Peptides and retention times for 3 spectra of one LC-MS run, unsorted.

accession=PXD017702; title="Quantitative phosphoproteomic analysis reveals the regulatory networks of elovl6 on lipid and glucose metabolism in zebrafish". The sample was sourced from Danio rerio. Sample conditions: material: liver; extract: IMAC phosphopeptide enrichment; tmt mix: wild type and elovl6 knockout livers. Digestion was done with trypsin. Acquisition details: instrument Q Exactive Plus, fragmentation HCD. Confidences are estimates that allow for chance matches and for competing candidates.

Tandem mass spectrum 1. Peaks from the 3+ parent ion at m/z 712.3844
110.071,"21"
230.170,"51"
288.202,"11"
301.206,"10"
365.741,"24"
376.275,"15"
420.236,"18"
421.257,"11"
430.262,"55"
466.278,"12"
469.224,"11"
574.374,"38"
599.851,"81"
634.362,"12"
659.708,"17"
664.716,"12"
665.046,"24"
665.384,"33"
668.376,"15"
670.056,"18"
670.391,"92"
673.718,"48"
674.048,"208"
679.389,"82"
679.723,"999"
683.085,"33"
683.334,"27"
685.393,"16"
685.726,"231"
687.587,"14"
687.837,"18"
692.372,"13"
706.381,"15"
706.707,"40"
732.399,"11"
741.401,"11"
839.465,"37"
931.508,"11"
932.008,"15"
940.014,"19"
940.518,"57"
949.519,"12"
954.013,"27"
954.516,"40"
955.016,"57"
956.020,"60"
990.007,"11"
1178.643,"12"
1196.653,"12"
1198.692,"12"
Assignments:
y(1) +K[TMT6plex]: 376.275
y(3) +PT: 574.374
y(4) 2+ +R: 365.741
y(5) 2+ +E: 430.262
y(8) +PLE: 1198.692
y(8) 2+: 599.851
b(1) +[TMT6plex]-A: 301.206
b(6) 2+: 469.224
y(5)-H2O 2+: 421.257
y(9)-H3PO4 2+: 634.362
b(6)-H3PO4: 839.465
b(6)-H3PO4 2+: 420.236
b(9)-H3PO4: 1178.643
b(11)-H3PO4 2+: 732.399
precursor-H3PO4 3+: 679.723
precursor-H2O 3+: 706.381
precursor-NH3 3+: 706.707
tag ion: 230.170
Assignment: [TMT6plex]-AANQRS[Phospho]PLEERPTK[TMT6plex]
Assignment confidence: 0.99
RT: 19.1 min

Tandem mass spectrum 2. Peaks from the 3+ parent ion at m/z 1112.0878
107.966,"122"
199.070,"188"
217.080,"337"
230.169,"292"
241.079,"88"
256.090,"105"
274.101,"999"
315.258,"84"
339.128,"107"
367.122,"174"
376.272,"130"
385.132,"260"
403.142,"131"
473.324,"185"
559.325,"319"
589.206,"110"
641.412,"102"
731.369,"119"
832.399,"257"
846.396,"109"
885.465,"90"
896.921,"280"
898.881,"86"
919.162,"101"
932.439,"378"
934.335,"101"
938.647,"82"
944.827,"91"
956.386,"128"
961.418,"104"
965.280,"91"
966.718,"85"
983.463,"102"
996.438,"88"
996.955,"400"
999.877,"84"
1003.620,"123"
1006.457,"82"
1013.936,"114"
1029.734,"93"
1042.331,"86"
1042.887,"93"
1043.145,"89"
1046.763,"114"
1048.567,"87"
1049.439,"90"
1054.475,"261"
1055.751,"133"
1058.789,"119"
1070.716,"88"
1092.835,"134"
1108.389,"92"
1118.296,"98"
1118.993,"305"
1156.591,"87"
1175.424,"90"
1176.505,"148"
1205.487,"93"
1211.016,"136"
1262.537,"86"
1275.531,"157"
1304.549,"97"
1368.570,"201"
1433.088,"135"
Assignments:
b(3) +[TMT6plex]-LTD: 559.325
b(5) +GD: 731.369
b(6) +D: 846.396
b(7) +D: 961.418
b(9) +DE: 1205.487
b(11) 2+ +TK[TMT6plex]: 832.399
b(12) 2+ +E: 896.921
b(13) 2+ +A: 932.439
b(14) 2+ +E: 996.955
b(15) 2+ +D: 1054.475
b(16) 2+ +E: 1118.993
b(17) 2+ +D: 1176.505
y(2)-H3PO4: 217.080
y(3)-H3PO4: 274.101
y(4)-H3PO4: 403.142
y(6)-H3PO4: 589.206
b(18)-H3PO4 2+: 1211.016
b(19)-H3PO4 2+: 1275.531
b(21)-H3PO4 2+: 1368.570
b(22)-H3PO4 2+: 1433.088
a(1): 315.258
tag ion: 230.169
Assignment: [TMT6plex]-LTDGDDDDETK[TMT6plex]EAEDEDS[Phospho]EGEEGS[Phospho]E
Assignment confidence: 0.99
RT: 48.7 min

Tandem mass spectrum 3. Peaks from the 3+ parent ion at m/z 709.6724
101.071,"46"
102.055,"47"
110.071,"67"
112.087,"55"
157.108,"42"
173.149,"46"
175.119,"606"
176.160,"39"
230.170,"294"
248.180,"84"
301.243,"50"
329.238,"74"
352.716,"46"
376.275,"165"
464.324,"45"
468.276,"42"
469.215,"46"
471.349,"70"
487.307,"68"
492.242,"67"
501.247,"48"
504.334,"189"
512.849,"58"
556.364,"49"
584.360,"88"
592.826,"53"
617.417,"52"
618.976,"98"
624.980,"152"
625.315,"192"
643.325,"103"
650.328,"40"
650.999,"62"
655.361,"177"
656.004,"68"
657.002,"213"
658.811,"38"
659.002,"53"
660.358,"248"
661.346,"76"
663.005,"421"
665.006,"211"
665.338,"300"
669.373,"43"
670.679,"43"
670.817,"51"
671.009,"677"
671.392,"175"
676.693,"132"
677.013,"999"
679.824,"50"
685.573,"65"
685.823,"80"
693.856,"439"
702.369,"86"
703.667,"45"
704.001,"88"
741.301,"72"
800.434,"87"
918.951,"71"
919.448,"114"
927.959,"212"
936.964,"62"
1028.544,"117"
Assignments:
y(1) +R: 175.119
y(5): 741.301
b(1) +[TMT6plex]-V: 329.238
b(4) +GGL: 556.364
b(5) +D: 671.392
b(6) +E: 800.434
b(8) +ID: 1028.544
b(9) 2+ +R: 592.826
b(11) 2+ +SD: 693.856
y(1)-H2O: 157.108
y(5)-H3PO4: 643.325
y(8)-H3PO4 2+: 501.247
y(11)-H3PO4 2+: 679.824
b(15)-H3PO4 2+: 927.959
a(1): 301.243
precursor-H3PO4 3+: 677.013
precursor-H2O 3+: 703.667
precursor-NH3 3+: 704.001
immonium Q: 101.071
immonium E: 102.055
immonium R-NH3: 112.087
tag ion: 230.170
Assignment: [TMT6plex]-VGGLDEIDRSDS[Phospho]RQDR
Assignment confidence: 0.98
RT: 25.1 min